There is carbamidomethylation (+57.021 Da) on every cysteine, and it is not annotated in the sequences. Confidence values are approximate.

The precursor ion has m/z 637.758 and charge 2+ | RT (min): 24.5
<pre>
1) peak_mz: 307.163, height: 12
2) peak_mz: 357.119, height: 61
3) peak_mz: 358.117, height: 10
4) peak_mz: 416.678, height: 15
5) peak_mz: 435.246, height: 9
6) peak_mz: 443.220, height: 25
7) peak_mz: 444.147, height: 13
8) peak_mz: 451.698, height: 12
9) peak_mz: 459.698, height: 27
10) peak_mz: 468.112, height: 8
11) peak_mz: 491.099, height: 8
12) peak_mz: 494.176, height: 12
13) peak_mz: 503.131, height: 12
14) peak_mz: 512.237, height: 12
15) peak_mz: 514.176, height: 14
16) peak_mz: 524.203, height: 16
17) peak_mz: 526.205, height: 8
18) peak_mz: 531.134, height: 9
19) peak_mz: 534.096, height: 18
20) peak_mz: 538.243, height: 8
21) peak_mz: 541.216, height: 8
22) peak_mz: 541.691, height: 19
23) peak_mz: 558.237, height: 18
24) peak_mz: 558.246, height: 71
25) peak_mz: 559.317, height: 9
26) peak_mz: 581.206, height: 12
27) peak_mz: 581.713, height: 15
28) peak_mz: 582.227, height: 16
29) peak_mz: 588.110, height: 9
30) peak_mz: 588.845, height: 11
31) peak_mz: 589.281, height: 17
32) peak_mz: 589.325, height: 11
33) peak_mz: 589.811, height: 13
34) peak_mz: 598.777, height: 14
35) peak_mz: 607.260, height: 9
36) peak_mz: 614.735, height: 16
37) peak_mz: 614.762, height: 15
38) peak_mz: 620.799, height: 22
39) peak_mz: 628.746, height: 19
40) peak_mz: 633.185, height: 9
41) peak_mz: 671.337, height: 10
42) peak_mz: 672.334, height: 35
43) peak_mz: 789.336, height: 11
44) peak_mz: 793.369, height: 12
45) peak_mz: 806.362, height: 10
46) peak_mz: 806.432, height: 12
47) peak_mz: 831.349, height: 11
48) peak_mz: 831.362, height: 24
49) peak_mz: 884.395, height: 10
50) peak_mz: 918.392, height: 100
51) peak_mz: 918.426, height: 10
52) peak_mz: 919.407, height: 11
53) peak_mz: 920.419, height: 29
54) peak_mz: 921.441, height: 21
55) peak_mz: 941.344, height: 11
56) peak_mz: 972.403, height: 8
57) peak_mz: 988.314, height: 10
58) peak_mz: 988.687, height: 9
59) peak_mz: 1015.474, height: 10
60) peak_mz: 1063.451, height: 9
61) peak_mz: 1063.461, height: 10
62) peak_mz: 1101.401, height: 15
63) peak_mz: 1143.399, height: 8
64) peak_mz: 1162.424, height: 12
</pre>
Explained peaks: b2 (357.119), y3 (443.220), b3 (444.147), y7++ (459.698), Y[+79.9663]SC internal (491.099), CLDH internal (526.205), y4-NH3 (541.216), b8-H2O++ (541.691), y4 (558.246), y8++ (581.206), y8++ M+1 (581.713), precursor-H2O++ (628.746), y5 (671.337), y6 (831.362), y7 (918.392), y8-H2O (1143.399)
Shortlist:
1) LY[+79.9663]SCLDHMR (confident, 99%)
Intensity explained: 41%
Bond coverage: 6 of 8
From protein: HBS1-like protein (HBS1L, Q9Y450)
Residues: 81-89
Organism: Homo sapiens
Order not shown by the fragments: H7-R9

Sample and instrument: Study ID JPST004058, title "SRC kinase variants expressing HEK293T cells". Sample species: Homo sapiens. Experimental condition: strain: HEK293T; material: cell lysate; extract: TiO2 phosphopeptide enrichment. Digested with trypsin.